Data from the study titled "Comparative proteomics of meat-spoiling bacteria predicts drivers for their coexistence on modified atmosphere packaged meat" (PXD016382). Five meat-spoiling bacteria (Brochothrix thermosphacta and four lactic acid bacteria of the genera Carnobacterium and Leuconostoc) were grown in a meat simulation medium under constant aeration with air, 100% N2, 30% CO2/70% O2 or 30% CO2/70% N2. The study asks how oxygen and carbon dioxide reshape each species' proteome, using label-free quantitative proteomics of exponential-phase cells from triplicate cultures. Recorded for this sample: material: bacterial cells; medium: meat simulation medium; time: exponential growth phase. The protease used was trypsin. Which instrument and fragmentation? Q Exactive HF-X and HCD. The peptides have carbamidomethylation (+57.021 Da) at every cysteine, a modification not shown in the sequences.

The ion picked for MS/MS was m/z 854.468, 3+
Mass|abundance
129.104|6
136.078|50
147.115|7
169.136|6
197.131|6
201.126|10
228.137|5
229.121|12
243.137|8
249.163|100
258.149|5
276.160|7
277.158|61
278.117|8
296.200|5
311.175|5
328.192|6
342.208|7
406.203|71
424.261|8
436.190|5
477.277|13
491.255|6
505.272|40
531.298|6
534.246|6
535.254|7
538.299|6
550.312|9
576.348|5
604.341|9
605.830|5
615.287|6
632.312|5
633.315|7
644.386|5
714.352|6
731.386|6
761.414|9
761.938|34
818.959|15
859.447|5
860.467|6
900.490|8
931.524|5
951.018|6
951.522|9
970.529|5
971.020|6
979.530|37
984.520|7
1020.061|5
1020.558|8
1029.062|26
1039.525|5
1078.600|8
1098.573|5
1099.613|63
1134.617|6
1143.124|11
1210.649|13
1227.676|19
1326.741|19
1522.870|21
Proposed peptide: YIEVVGTYNPVVQPAAVKVEEEK 0.99
PTMs: none
Molecular formula: C117H185N27O37
Monoisotopic mass: 2560.3425 Da
Matched intensity: 92%
Source protein: Small ribosomal subunit protein bS16 (rpsP, A0AAW9K9C2)
Taxon: Carnobacterium maltaromaticum
Observed mass: 2560.382 Da
Stretches of unproven order: Y1-I2, P10-V11, P14-A15, A16-V17
Matched peaks:
129.104	y1-H2O
136.078	imm(Y)
147.115	y1
169.136	internal PV-CO
197.131	internal PV
201.126	internal EV-CO
228.137	internal VQ
229.121	internal EV
243.137	internal IE
249.163	a2
258.149	y2-H2O
276.160	y2
277.158	b2
278.117	internal YN
296.200	internal PVV
311.175	internal NPV
328.192	internal EVV
342.208	internal IEV
406.203	b3
424.261	internal PVVQ
436.190	internal GTYN
477.277	a4
505.272	b4
534.246	y4
550.312	y10²⁺
576.348	a5
604.341	b5
605.830	y11-NH3²⁺
633.315	y5
761.414	y6
761.938	y14²⁺
818.959	y15²⁺
900.490	y16²⁺
931.524	y8
951.018	y17²⁺
951.522	y17²⁺ iso1
970.529	y18-H2O²⁺
971.020	y18-NH3²⁺
979.530	y18²⁺
1020.061	y19-H2O²⁺
1020.558	y19-NH3²⁺
1029.062	y19²⁺
1039.525	b9
1078.600	y20²⁺
1099.613	y10
1134.617	b21-H2O²⁺
1143.124	y21²⁺
1210.649	y11-NH3
1227.676	y11
1326.741	y12
1522.870	y14